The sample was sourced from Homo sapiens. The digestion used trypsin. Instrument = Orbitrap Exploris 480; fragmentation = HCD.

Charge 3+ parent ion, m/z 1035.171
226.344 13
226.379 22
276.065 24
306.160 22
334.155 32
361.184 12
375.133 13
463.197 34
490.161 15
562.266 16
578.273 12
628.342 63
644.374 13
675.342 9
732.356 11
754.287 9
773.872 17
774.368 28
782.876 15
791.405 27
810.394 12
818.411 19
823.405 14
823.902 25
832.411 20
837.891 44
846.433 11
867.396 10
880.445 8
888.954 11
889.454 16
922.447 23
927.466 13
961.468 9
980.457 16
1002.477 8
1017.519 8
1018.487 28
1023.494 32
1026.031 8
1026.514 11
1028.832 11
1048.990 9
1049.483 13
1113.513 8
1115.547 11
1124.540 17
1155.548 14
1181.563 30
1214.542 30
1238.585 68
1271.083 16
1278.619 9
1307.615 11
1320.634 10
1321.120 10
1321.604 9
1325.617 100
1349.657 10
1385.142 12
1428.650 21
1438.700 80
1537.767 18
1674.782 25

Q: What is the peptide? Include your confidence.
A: C[Carbamidomethyl]DVDIRKDLYANTVLSGGSTM[Oxidation]YPGIADR
ID confidence: almost certain

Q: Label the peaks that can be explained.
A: 361.184 y3 | 628.342 y6 | 791.405 y7 | 276.065 b2 | 375.133 b3 | 490.161 b4 | 1002.477 b8 | 1115.547 b9 | 1278.619 b10 | 1349.657 b11 | 732.356 b12++ | 782.876 b13++ | 832.411 b14++ | 888.954 b15++ | 1238.585 b22++ | 306.160 y6-NH3++ | 773.872 b13-H2O++ | 823.405 b14-H2O++ | 823.902 b14-NH3++ | 880.445 b15-NH3++ | 774.368 b13-H2O++ iso1 | 889.454 b15++ iso1